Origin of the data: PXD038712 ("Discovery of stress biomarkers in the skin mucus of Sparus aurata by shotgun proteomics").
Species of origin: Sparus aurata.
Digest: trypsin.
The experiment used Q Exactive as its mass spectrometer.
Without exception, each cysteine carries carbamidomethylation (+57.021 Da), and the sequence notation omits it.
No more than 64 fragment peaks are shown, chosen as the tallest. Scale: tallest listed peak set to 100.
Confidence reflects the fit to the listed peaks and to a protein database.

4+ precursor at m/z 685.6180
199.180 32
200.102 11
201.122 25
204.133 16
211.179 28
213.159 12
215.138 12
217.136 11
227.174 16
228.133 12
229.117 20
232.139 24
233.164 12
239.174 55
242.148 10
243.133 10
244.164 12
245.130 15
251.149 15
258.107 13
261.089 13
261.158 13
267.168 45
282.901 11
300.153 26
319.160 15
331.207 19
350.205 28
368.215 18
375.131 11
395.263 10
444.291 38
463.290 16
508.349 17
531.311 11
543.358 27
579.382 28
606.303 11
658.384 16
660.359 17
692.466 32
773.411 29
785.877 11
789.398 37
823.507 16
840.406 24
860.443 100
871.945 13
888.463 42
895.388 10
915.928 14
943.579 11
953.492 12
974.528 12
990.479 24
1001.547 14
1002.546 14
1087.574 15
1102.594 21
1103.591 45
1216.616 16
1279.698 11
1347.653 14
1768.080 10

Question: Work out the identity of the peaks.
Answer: y2 +GR 232.14, y3 +V 331.21, y4 +I 444.29, y5 +V 543.36, y6 +D 658.38, y7 +D 773.41, y8 +S 860.44, y10 +NI 1087.57, y11 +E 1216.62, y12 +M 1347.65, b4 395.26, b5 +L 508.35, b6 +A 579.38, b7 +L 692.47, b8 +M 823.51, b14 1279.70, internal AAG 200.10, internal AGI 242.15, internal AGE 258.11, internal MEN 375.13

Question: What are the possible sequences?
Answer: APILLALMAGEAAGIMENISDDVIVGR
How sure: 99%

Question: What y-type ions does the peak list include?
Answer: y2, y3, y4, y5, y6, y7, y8, y10, y11 and y12.

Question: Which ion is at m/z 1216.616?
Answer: The peak at m/z 1216.616 is y11: the last 11 residues (ENISDDVIVGR), charge 1+.

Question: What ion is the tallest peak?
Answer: What appears at m/z 860.443 is y8, namely the last 8 residues (SDDVIVGR), charge 1+.

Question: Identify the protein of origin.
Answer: Lysine-specific histone demethylase (KDM1A, A0A671V9X6), residues 701 to 727.